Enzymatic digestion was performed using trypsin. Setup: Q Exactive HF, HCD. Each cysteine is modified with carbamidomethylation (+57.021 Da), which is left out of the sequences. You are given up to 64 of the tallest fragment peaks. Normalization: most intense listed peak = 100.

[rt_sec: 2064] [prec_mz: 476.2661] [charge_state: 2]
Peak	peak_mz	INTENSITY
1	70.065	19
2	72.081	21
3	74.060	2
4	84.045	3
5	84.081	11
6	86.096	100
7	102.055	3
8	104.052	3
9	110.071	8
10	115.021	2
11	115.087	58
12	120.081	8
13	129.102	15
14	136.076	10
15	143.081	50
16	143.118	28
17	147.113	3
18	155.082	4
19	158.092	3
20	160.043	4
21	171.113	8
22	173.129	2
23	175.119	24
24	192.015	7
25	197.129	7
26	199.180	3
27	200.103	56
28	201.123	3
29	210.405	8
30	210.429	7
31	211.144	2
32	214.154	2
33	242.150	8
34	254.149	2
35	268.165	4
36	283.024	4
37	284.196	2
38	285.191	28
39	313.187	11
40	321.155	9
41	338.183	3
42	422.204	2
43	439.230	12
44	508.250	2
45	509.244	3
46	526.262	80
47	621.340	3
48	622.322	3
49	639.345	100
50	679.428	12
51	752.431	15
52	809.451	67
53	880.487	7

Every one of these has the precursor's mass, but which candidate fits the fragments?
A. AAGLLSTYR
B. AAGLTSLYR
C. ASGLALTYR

A.

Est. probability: 99%
Peak annotations: 74.060 = imm. T, 86.096 = imm. L/I, 115.087 = a(2), 136.076 = imm. Y, 143.081 = b(2), 143.118 = internal-GL-28, 158.092 = y(1)-17, 171.113 = internal-GL, 173.129 = internal-LS-28, 175.119 = y(1), 200.103 = b(3), 201.123 = internal-LS, 242.150 = internal-AGL, 284.196 = internal-GLL, 285.191 = a(4), 313.187 = b(4), 321.155 = y(2)-17, 338.183 = y(2), 422.204 = y(3)-17, 439.230 = y(3), 508.250 = y(4)-18, 526.262 = y(4), 621.340 = y(5)-18, 622.322 = y(5)-17, 639.345 = y(5), 752.431 = y(6), 809.451 = y(7), 880.487 = y(8)